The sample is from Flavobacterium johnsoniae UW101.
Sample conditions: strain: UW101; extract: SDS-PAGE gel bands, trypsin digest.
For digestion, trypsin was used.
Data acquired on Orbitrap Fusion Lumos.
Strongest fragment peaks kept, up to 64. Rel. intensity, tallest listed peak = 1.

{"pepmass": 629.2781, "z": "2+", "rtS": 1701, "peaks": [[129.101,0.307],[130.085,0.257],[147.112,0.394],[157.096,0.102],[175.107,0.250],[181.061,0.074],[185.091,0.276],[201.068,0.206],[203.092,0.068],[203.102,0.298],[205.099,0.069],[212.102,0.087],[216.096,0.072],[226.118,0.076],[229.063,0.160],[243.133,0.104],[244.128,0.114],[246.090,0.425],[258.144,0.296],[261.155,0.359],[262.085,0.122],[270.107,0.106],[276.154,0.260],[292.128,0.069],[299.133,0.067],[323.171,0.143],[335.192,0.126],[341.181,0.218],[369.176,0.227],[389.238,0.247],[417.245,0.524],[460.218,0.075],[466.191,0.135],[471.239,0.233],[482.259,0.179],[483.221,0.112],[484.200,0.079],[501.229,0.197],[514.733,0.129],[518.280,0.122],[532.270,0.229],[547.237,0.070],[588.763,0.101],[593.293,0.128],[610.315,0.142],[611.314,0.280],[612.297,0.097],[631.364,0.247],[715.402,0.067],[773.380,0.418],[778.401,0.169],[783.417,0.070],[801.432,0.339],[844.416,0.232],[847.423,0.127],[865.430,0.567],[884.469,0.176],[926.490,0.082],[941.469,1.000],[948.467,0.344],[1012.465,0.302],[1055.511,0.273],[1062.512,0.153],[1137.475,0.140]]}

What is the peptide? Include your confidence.
MNM(+15.99)SM(+15.99)LEIEK
Probability correct: 99%

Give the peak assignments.
129.101: y1-H2O | 130.085: y1-NH3 | 147.112: y1 | 229.063: b2-NH3 | 246.090: b2 | 258.144: y2-H2O | 276.154: y2 | 389.238: y3 | 518.280: y4 | 631.364: y5 | 778.401: y6 | 801.432: y7-CH4SO | 847.423: y7-H2O | 865.430: y7 | 948.467: y8-CH4SO | 1012.465: y8 | 1062.512: y9-CH4SO
Likely co-fragmented peptide: TTNPAYQFSTK, charge 2, m/z 629.31; its peaks: 203.102: b2 | 335.192: y3 | 482.259: y4 | 610.315: y5 | 773.380: y6 | 844.416: y7 | 941.469: y8 | 1055.511: y9